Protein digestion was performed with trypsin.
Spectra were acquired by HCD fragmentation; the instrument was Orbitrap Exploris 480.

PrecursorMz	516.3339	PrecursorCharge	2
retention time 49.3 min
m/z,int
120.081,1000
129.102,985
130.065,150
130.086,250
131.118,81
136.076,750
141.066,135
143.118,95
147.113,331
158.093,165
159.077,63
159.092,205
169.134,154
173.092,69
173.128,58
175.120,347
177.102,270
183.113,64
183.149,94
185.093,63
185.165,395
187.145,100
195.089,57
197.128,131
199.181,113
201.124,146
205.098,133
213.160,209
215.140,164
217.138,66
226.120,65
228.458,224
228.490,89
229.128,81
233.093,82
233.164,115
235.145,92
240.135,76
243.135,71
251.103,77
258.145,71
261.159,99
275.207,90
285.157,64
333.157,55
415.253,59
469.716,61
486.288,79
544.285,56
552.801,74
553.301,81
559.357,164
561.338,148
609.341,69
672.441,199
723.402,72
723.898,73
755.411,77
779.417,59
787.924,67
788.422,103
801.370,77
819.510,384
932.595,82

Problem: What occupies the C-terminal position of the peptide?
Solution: K (lysine).

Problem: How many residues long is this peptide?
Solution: 9 residues in total.

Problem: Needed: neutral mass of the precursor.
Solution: The neutral mass is 1030.653 Da, from (m/z − 1.00728) × 2.

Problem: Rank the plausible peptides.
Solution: VLFLGNLKK [99%]

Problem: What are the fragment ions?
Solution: 147.113 y1, 275.207 y2, 559.357 y5, 672.441 y6, 819.510 y7, 932.595 y8, 213.160 b2, 129.102 y1-H2O, 130.086 y1-NH3, 185.165 a2, 285.157 int. LGN, 120.081 F immonium